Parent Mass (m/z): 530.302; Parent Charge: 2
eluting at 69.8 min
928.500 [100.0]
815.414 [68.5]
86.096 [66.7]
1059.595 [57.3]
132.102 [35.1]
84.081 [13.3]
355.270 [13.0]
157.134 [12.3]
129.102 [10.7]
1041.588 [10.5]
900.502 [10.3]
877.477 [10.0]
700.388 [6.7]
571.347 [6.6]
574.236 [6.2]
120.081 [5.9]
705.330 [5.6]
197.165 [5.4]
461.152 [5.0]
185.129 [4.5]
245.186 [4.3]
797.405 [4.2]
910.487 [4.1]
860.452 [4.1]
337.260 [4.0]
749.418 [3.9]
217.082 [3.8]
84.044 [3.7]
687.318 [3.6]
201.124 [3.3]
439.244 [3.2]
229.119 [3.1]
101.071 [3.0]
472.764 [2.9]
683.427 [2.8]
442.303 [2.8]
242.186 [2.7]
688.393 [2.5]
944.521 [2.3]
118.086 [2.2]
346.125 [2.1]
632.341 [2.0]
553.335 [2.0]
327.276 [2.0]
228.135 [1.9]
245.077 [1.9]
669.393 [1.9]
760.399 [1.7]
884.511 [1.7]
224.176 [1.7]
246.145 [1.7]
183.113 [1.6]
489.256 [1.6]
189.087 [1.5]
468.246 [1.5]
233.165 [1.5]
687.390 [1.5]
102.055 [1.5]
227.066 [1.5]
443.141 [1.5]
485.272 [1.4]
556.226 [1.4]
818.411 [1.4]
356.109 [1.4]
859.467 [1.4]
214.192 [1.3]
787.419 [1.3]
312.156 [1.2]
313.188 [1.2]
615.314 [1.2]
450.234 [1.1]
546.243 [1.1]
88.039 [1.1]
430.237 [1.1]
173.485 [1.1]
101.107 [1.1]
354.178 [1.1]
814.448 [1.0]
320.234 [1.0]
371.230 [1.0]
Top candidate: KLISEEDLL (99%)
Molecular formula: C47H82N10O17
Theoretical neutral mass: 1058.5859 Da
Intensity explained: 78%
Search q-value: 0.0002
Taxon: Homo sapiens
Neutral mass: 1058.589 Da
Order not fixed by the main ion series: K1-L2
Marked peaks: 928.500: b8, 815.414: b7, 86.096: imm. L/I, 1059.595: precursor, 132.102: y1, 84.081: imm. K-NH3, 355.270: b3, 900.502: a8, 700.388: b6, 571.347: b5, 705.330: y6, 461.152: SEED internal, 245.186: y2, 797.405: b7-H2O, 910.487: b8-H2O, 337.260: b3-H2O, 217.082: SE internal, 84.044: imm. E-H2O, 687.318: y6-H2O, 201.124: IS internal, 229.119: DL internal, 442.303: b4, 242.186: b2, 346.125: SEE internal, 553.335: b5-H2O, 327.276: a3, 245.077: ED internal, 224.176: b2-H2O, 183.113: IS-H2O internal, 489.256: y4, 189.087: SE-CO internal, 102.055: imm. E, 227.066: ED-H2O internal, 818.411: y7, 214.192: a2, 787.419: a7, 88.039: imm. D, 101.107: a1

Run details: The sample derives from Homo sapiens. No protease was used to prepare these peptides. The instrument was Orbitrap Fusion.